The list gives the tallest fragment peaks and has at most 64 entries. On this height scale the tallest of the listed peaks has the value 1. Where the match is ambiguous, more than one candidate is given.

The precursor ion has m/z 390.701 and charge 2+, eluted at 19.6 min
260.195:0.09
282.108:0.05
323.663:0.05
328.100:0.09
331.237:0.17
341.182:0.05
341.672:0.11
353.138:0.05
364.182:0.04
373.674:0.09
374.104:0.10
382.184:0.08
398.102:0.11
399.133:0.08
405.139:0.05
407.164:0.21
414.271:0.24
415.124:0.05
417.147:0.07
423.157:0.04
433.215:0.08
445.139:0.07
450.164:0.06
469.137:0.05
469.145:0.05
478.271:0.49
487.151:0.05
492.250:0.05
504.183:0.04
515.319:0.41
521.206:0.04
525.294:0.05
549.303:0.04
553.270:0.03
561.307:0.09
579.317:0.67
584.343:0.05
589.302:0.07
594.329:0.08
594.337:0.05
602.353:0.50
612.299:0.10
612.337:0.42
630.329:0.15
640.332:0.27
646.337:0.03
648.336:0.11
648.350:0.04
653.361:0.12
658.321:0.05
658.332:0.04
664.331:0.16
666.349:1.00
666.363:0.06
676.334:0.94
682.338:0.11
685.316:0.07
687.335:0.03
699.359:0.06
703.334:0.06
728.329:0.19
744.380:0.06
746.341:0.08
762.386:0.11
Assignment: NSTM(ox)AIK (confident, 99%)
Mods: oxidation on M4
Chemical formula: C31H57N9O12S
Monoisotopic mass: 779.3847 Da
Explained intensity: 44%
Bond coverage: 5 of 6
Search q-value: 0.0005
Precursor neutral mass: 779.387 Da
Residues the ladder does not order: I6-K7
Assigned peaks:
260.195:0.09 y2
282.108:0.05 n/a
323.663:0.05 n/a
328.100:0.09 n/a
331.237:0.17 y3
341.182:0.05 n/a
341.672:0.11 n/a
353.138:0.05 n/a
364.182:0.04 n/a
373.674:0.09 n/a
374.104:0.10 n/a
382.184:0.08 precursor-NH3(2+)
398.102:0.11 n/a
399.133:0.08 n/a
405.139:0.05 n/a
407.164:0.21 n/a
414.271:0.24 y4-CH4SO
415.124:0.05 n/a
417.147:0.07 n/a
423.157:0.04 n/a
433.215:0.08 n/a
445.139:0.07 n/a
450.164:0.06 b4
469.137:0.05 n/a
469.145:0.05 n/a
478.271:0.49 y4
487.151:0.05 n/a
492.250:0.05 n/a
504.183:0.04 b5-NH3
515.319:0.41 y5-CH4SO
521.206:0.04 b5
525.294:0.05 n/a
549.303:0.04 n/a
553.270:0.03 n/a
561.307:0.09 y5-H2O
579.317:0.67 y5
584.343:0.05 n/a
589.302:0.07 n/a
594.329:0.08 n/a
594.337:0.05 n/a
602.353:0.50 y6-CH4SO
612.299:0.10 n/a
612.337:0.42 n/a
630.329:0.15 n/a
640.332:0.27 n/a
646.337:0.03 n/a
648.336:0.11 y6-H2O
648.350:0.04 n/a
653.361:0.12 n/a
658.321:0.05 n/a
658.332:0.04 n/a
664.331:0.16 n/a
666.349:1.00 y6
666.363:0.06 n/a
676.334:0.94 n/a
682.338:0.11 n/a
685.316:0.07 n/a
687.335:0.03 n/a
699.359:0.06 n/a
703.334:0.06 n/a
728.329:0.19 n/a
744.380:0.06 n/a
746.341:0.08 n/a
762.386:0.11 n/a

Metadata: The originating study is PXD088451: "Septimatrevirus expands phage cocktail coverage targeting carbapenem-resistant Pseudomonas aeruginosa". Digestion: trypsin. The instrument used was timsTOF HT.